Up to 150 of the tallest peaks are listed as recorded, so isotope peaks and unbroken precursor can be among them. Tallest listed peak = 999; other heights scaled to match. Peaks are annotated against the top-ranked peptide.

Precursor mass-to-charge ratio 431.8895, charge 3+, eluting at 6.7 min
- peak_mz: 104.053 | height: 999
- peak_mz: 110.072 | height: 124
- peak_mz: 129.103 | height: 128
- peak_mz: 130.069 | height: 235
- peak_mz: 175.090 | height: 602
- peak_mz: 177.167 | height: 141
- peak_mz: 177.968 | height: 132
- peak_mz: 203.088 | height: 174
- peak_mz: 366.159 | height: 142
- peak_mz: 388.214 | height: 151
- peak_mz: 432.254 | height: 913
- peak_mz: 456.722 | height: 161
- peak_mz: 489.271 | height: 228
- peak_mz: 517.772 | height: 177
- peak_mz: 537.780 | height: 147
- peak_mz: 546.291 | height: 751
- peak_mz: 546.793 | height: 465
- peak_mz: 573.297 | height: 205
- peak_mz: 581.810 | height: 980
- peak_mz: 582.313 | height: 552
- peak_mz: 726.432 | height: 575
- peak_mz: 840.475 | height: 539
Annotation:
726.432  y6
840.475  y7 +N
489.271  y8++ +H
546.291  y10++ +GG
581.810  y11++ +A
203.088  b2 +MA
129.103  y1-H2O
537.780  y10-NH3++
573.297  y11-NH3++
175.090  a2
104.053  M immonium
110.072  H immonium
546.793  y10++ M+1
582.313  y11++ M+1
Putative peptide: MAGGHNPRPTQK (almost certain, 99%)
Mods: none | Formula: C53H88N20O16S | Theoretical neutral mass: 1292.6408 Da | Error: +4.5 ppm | Bonds covered: 5 of 11 | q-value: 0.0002 | From protein: 4Fe-4S dicluster domain-containing protein (SAMN02745219_00916, A0A1M6DHD7) | Residues: 282-293 | Order taken from the database: P7-K12

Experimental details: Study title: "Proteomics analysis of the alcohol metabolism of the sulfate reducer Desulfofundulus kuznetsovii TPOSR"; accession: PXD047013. The sample originates from Desulfofundulus sp. TPOSR. The digestion used trypsin. Spectra were recorded on Orbitrap Exploris 480 using HCD fragmentation.